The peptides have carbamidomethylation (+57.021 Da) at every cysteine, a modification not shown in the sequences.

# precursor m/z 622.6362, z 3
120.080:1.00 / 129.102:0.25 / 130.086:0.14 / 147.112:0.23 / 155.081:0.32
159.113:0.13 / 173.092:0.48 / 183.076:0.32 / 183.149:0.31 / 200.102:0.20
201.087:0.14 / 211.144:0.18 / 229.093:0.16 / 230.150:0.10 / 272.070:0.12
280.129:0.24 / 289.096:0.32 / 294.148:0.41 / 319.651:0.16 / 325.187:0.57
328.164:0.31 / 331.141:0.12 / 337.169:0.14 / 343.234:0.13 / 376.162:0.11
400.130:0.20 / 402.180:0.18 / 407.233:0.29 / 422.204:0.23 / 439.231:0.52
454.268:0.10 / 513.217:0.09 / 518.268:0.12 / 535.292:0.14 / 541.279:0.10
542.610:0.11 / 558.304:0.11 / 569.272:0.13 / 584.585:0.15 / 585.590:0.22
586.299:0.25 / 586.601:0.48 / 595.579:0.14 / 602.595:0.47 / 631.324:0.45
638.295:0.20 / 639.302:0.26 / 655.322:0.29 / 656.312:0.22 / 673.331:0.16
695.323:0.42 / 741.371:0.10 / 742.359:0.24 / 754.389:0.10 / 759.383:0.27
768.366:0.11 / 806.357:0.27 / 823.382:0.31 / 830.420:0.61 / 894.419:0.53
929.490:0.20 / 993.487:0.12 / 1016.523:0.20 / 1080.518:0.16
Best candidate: EAPLNNFSVAQCQLM[+15.9949]K 99%
Elemental formula: C79H128N22O26S2
Precursor error: +3.0 ppm
Explained intensity: 59%
Cleavages seen: 10 of 15
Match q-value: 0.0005
Taxon: Homo sapiens
Precursor neutral mass: 1864.887 Da
Order not shown by the fragments: E1-A2, P3-F7
Peaks accounted for:
  120.080 Imm-F
  830.420 y7-64
  325.187 internal PLN
  894.419 y7
  439.231 internal PLNN
  173.092 a2
  631.324 y5-64
  695.323 y5
  294.148 y2
  183.076 b2-18
  823.382 y6
  407.233 y3
  806.357 y6-17
  759.383 y6-64
  586.299 internal PLNNF
  129.102 y1-18
  280.129 b3-18
  147.112 y1
  929.490 y8-64
  1016.523 y9-64
  402.180 internal CQL
  1080.518 y9
  673.331 internal PLNNFS
  535.292 y4
  130.086 y1-17
  201.087 b2
  343.234 y3-64
  518.268 y4-17
  993.487 y8
  376.162 internal NNF
  768.366 b7-18
  230.150 y2-64

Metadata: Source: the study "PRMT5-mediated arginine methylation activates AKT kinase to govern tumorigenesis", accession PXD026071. The origin of the sample is Homo sapiens. The sample: strain: HEK293T; material: cells; genotype: HA-AKT1 overexpression; time: 48 h post transfection; extract: HA immunoprecipitation, AKT1 gel band. The proteins were cleaved with trypsin. Spectra were recorded on Orbitrap Fusion Lumos using HCD fragmentation.